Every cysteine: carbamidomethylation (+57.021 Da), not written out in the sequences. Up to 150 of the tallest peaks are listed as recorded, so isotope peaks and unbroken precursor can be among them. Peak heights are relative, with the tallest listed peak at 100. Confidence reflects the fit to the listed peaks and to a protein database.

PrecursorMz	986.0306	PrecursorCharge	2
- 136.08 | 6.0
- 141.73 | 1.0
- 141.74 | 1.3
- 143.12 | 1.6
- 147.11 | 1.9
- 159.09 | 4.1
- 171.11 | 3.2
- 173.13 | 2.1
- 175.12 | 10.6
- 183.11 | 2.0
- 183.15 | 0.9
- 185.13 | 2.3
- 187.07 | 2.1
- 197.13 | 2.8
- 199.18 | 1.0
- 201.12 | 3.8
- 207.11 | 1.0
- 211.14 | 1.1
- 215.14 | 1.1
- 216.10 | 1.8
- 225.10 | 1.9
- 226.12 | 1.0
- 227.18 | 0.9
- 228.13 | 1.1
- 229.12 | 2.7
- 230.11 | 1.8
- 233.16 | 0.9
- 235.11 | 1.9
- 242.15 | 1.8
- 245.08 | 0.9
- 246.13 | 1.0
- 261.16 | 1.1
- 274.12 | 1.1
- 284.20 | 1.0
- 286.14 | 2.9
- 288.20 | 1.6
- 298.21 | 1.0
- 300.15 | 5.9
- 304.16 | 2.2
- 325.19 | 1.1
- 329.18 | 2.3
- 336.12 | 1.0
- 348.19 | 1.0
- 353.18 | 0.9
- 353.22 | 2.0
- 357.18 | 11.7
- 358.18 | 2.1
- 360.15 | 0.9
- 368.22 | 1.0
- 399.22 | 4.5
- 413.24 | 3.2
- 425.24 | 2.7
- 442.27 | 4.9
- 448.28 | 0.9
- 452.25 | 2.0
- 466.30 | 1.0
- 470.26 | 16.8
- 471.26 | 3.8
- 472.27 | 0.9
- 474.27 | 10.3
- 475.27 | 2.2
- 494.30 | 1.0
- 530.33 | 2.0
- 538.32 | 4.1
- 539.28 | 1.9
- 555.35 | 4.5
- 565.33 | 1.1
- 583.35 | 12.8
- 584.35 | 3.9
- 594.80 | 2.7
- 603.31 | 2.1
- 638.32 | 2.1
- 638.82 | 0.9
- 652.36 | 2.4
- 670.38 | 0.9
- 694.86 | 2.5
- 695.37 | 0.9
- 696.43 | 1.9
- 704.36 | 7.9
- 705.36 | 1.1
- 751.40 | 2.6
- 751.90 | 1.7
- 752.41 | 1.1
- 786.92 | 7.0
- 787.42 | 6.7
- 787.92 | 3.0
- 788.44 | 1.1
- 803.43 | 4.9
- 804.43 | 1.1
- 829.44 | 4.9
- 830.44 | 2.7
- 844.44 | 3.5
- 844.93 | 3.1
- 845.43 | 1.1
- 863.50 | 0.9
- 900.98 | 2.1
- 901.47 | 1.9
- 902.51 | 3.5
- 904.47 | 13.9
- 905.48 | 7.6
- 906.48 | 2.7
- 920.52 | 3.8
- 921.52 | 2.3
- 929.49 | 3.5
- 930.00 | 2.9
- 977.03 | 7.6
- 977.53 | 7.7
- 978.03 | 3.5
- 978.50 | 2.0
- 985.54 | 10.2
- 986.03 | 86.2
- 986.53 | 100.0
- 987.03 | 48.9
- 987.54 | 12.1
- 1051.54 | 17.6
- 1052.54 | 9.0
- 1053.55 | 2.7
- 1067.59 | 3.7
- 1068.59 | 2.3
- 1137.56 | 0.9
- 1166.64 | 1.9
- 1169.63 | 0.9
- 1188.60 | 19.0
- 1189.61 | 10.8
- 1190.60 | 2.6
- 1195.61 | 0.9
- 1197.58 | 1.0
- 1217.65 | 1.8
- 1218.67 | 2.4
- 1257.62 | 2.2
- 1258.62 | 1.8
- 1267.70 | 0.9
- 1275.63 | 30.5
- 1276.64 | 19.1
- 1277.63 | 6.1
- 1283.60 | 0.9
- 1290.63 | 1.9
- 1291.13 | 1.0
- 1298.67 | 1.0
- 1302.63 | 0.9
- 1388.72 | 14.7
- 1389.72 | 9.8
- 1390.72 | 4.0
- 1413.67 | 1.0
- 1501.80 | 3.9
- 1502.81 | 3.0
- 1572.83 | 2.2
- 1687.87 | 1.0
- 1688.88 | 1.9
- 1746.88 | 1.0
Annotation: 175.12: y(1) +R; 304.16: y(2) +E; 474.27: y(4) +GI; 603.31: y(5) +E; 704.36: y(6) +T; 803.43: y(7) +V; 904.47: y(8) +T; 1051.54: y(9) +F; 1188.60: y(10) +H; 594.80: y(10)^2; 1275.63: y(11) +S; 638.32: y(11)^2; 1388.72: y(12) +L; 694.86: y(12)^2; 1501.80: y(13) +L; 751.40: y(13)^2; 1572.83: y(14) +A; 786.92: y(14)^2; 1687.87: y(15) +D; 844.44: y(15)^2; 900.98: y(16)^2 +I; 929.49: y(17)^2 +G; 171.11: b(2) +IG; 284.20: b(3) +I; 399.22: b(4) +D; 470.26: b(5) +A; 583.35: b(6) +L; 696.43: b(7) +L; 920.52: b(9) +SH; 1067.59: b(10) +F; 1267.70: b(12) +TV; 1257.62: y(11)-H2O; 452.25: b(5)-H2O; 565.33: b(6)-H2O; 902.51: b(9)-H2O; 143.12: a(2); 442.27: a(5); 555.35: a(6); 977.03: p-H2O^2; 986.03: p^2; 173.13: internal-LS-CO; 183.11: internal-LS-H2O; 185.13: internal-AL; 187.07: internal-DA; 199.18: internal-LL-CO; 201.12: internal-LS; 225.10: internal-SH; 227.18: internal-LL; 229.12: internal-ID; 286.14: internal-GID; 298.21: internal-ALL; 300.15: internal-IDA; 348.19: internal-FTV; 357.18: internal-GIDA; 358.18: internal-GIDA isotope; 471.26: b(5) isotope; 472.27: b(5) 2nd isotope; 475.27: y(4) isotope; 584.35: b(6) isotope; 638.82: y(11)^2 isotope; 705.36: y(6) isotope; 751.90: y(13)^2 isotope; 752.41: y(13)^2 2nd isotope; 787.42: y(14)^2 isotope; 787.92: y(14)^2 2nd isotope; 804.43: y(7) isotope; 905.48: y(8) isotope; 906.48: y(8) 2nd isotope; 921.52: b(9) isotope; 930.00: y(17)^2 isotope; 977.53: p-H2O^2 isotope; 978.03: p-H2O^2 2nd isotope; 986.53: p^2 isotope; 987.03: p^2 2nd isotope; 987.54: p^2 3rd isotope; 1052.54: y(9) isotope; 1053.55: y(9) 2nd isotope; 1068.59: b(10) isotope; 1189.61: y(10) isotope; 1190.60: y(10) 2nd isotope; 1258.62: y(11)-H2O isotope; 1276.64: y(11) isotope; 1277.63: y(11) 2nd isotope; 1389.72: y(12) isotope; 1390.72: y(12) 2nd isotope; 1502.81: y(13) isotope; 1688.88: y(15) isotope
Sequences that fit:
1. IGIDALLSHFTVTEGIER, 0.99
Mods: none | Elemental formula: C88H143N23O28 | Precursor error: -0.3 ppm | Share of listed intensity explained: 85% | Bond coverage: 16 of 17 | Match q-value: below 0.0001 | Source protein: Death domain-containing protein (NEMVEDRAFT_v1g237924, A7RFT1) | Position in protein: 499-516 | Species: Nematostella vectensis | Observed mass: 1970.047 Da | Order not fixed by the main ion series: G15-I16

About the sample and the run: Sample origin: Nematostella vectensis. Protease for the digest: trypsin. Fragmentation: HCD; instrument: Q Exactive.